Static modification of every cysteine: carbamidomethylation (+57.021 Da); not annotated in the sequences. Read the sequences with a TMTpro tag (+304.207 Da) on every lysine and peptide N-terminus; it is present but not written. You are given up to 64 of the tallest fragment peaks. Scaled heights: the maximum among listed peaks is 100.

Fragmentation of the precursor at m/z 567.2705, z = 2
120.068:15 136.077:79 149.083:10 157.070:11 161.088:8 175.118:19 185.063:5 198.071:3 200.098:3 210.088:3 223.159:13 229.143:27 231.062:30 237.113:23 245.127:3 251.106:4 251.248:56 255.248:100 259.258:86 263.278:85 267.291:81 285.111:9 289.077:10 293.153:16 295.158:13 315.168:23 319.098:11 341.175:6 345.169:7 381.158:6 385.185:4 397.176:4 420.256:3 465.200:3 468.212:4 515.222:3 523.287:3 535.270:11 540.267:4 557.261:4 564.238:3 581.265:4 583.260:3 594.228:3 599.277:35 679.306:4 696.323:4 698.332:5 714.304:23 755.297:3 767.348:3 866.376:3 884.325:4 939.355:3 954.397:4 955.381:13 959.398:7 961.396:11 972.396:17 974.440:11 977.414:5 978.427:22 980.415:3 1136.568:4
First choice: DDYSSSR - toss-up
Measured neutral mass: 1132.526 Da
What each peak is:
- 136.077: Imm-Y
- 175.118: y1
- 245.127: y2-NH3
- 535.270: b2
- 581.265: y5-H2O
- 599.277: y5
- 698.332: b3
- 714.304: y6
- 767.348: b4-H2O

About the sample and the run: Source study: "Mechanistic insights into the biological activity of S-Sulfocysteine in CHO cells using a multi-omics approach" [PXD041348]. The sample was taken from Cricetulus griseus. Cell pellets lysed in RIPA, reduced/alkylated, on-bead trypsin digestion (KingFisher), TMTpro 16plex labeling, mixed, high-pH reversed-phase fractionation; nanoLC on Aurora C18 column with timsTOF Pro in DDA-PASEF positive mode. The proteins were cleaved with trypsin. The instrument used was timsTOF Pro.